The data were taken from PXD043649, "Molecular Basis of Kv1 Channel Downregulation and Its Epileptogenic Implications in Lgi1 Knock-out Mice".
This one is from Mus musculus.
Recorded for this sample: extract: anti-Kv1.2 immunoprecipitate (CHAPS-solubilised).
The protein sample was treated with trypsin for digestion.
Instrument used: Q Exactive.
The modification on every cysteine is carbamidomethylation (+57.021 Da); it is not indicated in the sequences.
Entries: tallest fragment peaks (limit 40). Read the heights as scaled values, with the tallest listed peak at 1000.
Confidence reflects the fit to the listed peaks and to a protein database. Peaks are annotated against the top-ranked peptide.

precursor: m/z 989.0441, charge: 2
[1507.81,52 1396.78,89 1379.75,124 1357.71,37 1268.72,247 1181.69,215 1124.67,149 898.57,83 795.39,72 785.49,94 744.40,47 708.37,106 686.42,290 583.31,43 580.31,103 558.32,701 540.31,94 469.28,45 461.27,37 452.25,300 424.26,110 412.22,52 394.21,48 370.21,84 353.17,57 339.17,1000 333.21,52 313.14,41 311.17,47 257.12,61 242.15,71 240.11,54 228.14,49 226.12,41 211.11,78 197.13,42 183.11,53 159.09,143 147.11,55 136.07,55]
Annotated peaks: {"147.11": "y1", "333.21": "y3", "461.27": "y5", "558.32": "y6", "686.42": "y7", "785.49": "y8", "898.57": "y9", "469.28": "b4", "540.31": "y6-H2O", "211.11": "b2-NH3", "339.17": "b3-NH3", "452.25": "b4-NH3", "580.31": "b5-NH3", "708.37": "b6-NH3", "242.15": "internal QL", "257.12": "internal QQ", "370.21": "internal QLQ", "412.22": "internal PGASV"}
Top candidate: QVQLQQPGAELVKPGASVK, probability 90%
Mods: none | Elemental formula: C87H149N25O27 | Monoisotopic mass: 1976.1055 Da | Intensity explained: 65% | Cleavages seen: 8 of 18 | Measured neutral mass: 1976.074 Da